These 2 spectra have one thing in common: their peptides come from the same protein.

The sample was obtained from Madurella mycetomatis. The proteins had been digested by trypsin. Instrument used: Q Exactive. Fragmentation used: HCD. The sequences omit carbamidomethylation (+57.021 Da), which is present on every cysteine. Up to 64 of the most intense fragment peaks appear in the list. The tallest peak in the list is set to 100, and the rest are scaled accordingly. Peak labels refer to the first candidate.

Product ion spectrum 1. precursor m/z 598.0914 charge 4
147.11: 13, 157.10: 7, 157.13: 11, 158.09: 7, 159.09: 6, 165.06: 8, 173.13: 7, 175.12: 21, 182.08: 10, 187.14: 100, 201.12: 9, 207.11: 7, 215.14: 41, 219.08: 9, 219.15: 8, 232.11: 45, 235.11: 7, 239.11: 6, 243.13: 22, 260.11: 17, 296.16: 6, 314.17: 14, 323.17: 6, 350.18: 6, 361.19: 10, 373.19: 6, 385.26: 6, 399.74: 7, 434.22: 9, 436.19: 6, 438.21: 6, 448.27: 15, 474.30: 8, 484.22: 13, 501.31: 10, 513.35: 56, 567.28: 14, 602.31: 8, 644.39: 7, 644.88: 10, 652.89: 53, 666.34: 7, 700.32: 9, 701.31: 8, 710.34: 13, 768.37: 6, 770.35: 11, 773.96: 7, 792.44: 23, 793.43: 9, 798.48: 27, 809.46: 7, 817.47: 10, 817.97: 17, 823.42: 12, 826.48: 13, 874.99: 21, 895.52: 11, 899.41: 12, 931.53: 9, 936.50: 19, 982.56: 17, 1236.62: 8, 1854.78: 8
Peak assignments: y_1-NH3 (158.09), int(SI-CO) (173.13), y_1 (175.12), a_2 (187.14), int(SI) (201.12), b_2 (215.14), int(LE) (243.13), int(LEA-H2O) (296.16), int(LEA) (314.17), y_3 (385.26), y_4 (513.35), y_11-NH3++ (644.39), y_11-NH3++ M+1 (644.88), y_11++ (652.89), y_13++ (773.96), y_7-NH3 (809.46), y_14++ (817.47), y_14++ M+1 (817.97), y_7 (826.48), y_15++ (874.99), y_16++ (931.53)
Assignment: TLLEAIDSIEPPKRPTDKPLR [very high]

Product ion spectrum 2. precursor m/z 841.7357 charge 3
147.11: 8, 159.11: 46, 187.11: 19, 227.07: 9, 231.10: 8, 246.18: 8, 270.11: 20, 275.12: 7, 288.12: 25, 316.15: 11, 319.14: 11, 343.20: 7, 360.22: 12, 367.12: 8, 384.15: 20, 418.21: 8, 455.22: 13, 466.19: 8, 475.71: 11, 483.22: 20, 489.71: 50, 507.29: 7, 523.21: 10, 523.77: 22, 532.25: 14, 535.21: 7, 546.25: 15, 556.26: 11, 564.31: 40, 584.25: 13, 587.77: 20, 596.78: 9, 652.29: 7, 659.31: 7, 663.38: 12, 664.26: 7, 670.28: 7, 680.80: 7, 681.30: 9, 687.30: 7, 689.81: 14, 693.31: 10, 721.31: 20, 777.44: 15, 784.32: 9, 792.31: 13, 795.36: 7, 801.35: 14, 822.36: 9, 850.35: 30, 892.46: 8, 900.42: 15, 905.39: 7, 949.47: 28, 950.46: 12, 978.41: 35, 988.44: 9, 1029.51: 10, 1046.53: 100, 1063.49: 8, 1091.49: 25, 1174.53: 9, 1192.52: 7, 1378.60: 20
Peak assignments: y_1 (147.11), a_2 (159.11), b_2 (187.11), int(TE) (231.10), y_2 (246.18), int(PGD) (270.11), int(HH) (275.12), int(TEG) (288.12), b_3 (316.15), int(GFN) (319.14), y_3-NH3 (343.20), y_3 (360.22), int(PGDN) (384.15), int(NVGF) (418.21), int(PGDNV) (483.22), b_8++ (489.71), y_4 (507.29), y_10++ (523.77), int(EMHH) (535.21), b_9++ (546.25), a_5 (556.26), y_5 (564.31), b_5 (584.25), b_10-H2O++ (587.77), b_10++ (596.78), b_11-H2O++ (652.29), y_6 (663.38), b_12-H2O++ (680.80), b_12-NH3++ (681.30), b_12++ (689.81), a_6 (693.31), b_6 (721.31), a_7 (822.36), b_7 (850.35), y_8 (892.46), y_9 (949.47), b_8 (978.41), y_10-NH3 (1029.51), y_10 (1046.53), b_9 (1091.49), b_10-H2O (1174.53), b_12 (1378.60)
Assignment: SVEMHHEQLTEGVPGDNVGFNVK [very high]

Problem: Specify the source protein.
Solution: Elongation factor 1-alpha (A0A6B9ESN0).

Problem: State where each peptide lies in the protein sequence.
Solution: TLLEAIDSIEPPKRPTDKPLR (181-201), SVEMHHEQLTEGVPGDNVGFNVK (245-267).

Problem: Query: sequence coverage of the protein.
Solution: Out of 367 residues, 44; that is 12%.